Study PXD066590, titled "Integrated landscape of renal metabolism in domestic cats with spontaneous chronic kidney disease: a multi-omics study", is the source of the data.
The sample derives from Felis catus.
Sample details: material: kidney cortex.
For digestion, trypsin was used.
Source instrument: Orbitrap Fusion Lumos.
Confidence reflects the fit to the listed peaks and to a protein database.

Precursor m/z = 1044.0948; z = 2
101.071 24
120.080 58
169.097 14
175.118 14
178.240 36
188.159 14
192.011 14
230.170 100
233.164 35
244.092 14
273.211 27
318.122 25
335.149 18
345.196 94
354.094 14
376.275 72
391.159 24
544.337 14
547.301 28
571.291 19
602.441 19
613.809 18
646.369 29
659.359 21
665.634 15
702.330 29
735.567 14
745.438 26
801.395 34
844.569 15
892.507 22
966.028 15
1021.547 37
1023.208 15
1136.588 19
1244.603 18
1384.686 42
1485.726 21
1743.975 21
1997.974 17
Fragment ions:
- immonium Q, 101.071
- whole tag, 230.170
- b1, 345.196
- y1, 376.275
- b3, 571.291
- y3, 602.441
- b4, 702.330
- b5, 801.395
- y5, 844.569
- b11, 1485.726
Suggested sequence: (tmt)-DPEMVQNTVLELIK(tmt)
Probability: 99%
Molecular formula: C87[13C]8H161N19[15N]2O28S
Theoretical neutral mass: 2086.1750 Da
Precursor mass error: +0.0 ppm
Share of listed intensity explained: 39%
Residues whose order the peaks leave open: P2-E3, Q6-V9, L10-E11